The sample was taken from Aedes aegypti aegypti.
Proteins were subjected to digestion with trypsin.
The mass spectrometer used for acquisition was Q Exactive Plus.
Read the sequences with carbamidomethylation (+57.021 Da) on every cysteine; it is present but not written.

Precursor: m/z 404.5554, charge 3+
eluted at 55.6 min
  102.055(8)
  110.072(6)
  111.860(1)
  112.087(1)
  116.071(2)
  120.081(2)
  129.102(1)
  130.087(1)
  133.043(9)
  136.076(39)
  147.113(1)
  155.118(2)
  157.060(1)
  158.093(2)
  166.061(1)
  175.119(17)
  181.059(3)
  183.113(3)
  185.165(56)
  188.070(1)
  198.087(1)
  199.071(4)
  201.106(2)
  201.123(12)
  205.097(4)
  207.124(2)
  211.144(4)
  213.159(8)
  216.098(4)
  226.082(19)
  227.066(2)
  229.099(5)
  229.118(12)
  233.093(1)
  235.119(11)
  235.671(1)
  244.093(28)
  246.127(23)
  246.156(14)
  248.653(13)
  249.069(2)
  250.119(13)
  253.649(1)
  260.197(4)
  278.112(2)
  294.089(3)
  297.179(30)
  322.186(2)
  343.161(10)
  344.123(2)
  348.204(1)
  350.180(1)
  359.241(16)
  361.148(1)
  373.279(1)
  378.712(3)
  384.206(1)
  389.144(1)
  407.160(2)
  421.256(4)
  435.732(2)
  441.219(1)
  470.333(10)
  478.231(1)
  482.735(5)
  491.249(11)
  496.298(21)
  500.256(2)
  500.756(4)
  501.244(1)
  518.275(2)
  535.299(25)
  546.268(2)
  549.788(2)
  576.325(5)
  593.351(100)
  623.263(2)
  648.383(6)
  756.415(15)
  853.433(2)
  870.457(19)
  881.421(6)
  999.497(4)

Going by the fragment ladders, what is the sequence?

The precursor has m/z 404.5554 and charge 3+, which gives a neutral mass of 1210.644 Da.

Start at 19.018 (water plus a proton) and follow the y series from the C-terminus:
y1 175.119: +156.101 = R
y2 246.156: +71.037 = A
y3 359.241: +113.085 = L/I
y4 496.298: +137.057 = H
y5 593.351: +97.053 = P
y6 756.415: +163.064 = Y
y7 870.457: +114.042 = N
y8 999.497: +129.040 = E
From the end of the y ladder to the whole peptide (MH+): 212.15 = tentatively L/I + V, order unknown

So far the sequence reads (212.15 Da)ENYPHLAR, with masses in place of the unread parts. Leu and Ile weigh the same, so both are written L.

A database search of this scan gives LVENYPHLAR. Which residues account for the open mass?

LV accounts for the 212.15 gap (calc. 212.152).
Whole peptide: calculated 1210.646 Da, measured 1210.644.

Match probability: 0.99
Fragment ions: 102.055 [immonium E]; 110.072 [immonium H]; 112.087 [immonium R-NH3]; 136.076 [immonium Y]; 158.093 [y1-NH3]; 175.119 [y1]; 185.165 [a2]; 201.123 [int VE-CO]; 207.124 [int PH-CO]; 213.159 [b2]; 216.098 [int EN-CO]; 226.082 [int EN-H2O]; 229.118 [int VE]; 235.119 [int PH]; 244.093 [int EN]; 246.156 [y2]; 248.653 [y4(2+)]; 250.119 [int NY-CO]; 278.112 [int NY]; 297.179 [y5(2+)]; 322.186 [int HLA]; 343.161 [int VEN]; 348.204 [int PHL]; 359.241 [y3]; 378.712 [y6(2+)]; 435.732 [y7(2+)]; 491.249 [y8-H2O(2+)]; 496.298 [y4]; 500.256 [y8(2+)]; 549.788 [y9(2+)]; 576.325 [y5-NH3]; 593.351 [y5]; 756.415 [y6]; 870.457 [y7]; 999.497 [y8]